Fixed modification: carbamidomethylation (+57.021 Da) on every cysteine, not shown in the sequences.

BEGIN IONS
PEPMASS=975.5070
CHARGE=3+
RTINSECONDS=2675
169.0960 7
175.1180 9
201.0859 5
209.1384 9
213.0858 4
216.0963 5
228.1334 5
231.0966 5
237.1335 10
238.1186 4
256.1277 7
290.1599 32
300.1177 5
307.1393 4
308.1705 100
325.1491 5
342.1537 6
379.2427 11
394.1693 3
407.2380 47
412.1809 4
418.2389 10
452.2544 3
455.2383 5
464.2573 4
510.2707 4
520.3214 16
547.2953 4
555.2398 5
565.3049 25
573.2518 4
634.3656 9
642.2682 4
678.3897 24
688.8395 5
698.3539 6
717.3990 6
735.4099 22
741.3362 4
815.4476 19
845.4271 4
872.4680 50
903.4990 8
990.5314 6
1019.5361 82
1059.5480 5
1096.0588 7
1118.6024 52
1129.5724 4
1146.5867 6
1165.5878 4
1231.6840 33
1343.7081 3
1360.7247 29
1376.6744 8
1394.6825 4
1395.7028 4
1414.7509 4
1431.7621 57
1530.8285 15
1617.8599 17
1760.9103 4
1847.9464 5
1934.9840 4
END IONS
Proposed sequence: GIHVINTPASSSE[Methyl]SVAELVFGHLFSGVR
Match probability: 90%
Molecular formula: C131H206N36O40
Theoretical neutral mass: 2923.5192 Da
Explained intensity: 93%
Bond coverage: 22 of 27
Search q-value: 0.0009
Source protein: D-isomer specific 2-hydroxyacid dehydrogenase, NAD-binding (Fjoh_2461, A5FH27)
Location: 87-114
Species: Flavobacterium johnsoniae
Neutral mass: 2923.499 Da
Residues whose order the peaks leave open: G1-H3, P8-A9, S25-V27
Peaks accounted for:
mz,ion
169.0960,int. PA
175.1180,y1
201.0859,int. AE
209.1384,int. HV-CO
213.0858,int. SE[Methyl]-H2O
216.0963,int. NT
228.1334,int. IN
231.0966,int. SE[Methyl]
237.1335,int. HV
238.1186,int. PAS-H2O
256.1277,int. PAS
290.1599,b3-H2O
308.1705,b3
342.1537,int. FGH
379.2427,a4
407.2380,b4
418.2389,y4
452.2544,b9²⁺
455.2383,int. FGHL
464.2573,int. HVIN
510.2707,y9²⁺
520.3214,b5
547.2953,y5-H2O
565.3049,y5
573.2518,int. PASSSE[Methyl]
634.3656,b6
678.3897,y6
688.8395,b14-H2O²⁺
717.3990,b7-H2O
735.4099,b7
815.4476,y7
872.4680,y8
903.4990,b9
990.5314,b10
1019.5361,y9
1059.5480,b11-H2O
1118.6024,y10
1146.5867,b12-H2O
1231.6840,y11
1343.7081,y12-NH3
1360.7247,y12
1376.6744,b14-H2O
1394.6825,b14
1414.7509,y13-NH3
1431.7621,y13
1530.8285,y14
1617.8599,y15
1760.9103,y16
1847.9464,y17
1934.9840,y18

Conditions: Taxon: Flavobacterium johnsoniae UW101. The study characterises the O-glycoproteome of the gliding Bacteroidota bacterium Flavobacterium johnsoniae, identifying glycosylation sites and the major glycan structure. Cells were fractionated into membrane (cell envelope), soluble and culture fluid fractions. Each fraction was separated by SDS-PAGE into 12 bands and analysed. Experimental condition: strain: UW101; material: soluble fraction; extract: SDS-PAGE gel bands, trypsin digest. Protein cleavage by trypsin. Measurements were performed with Orbitrap Fusion Lumos as the instrument.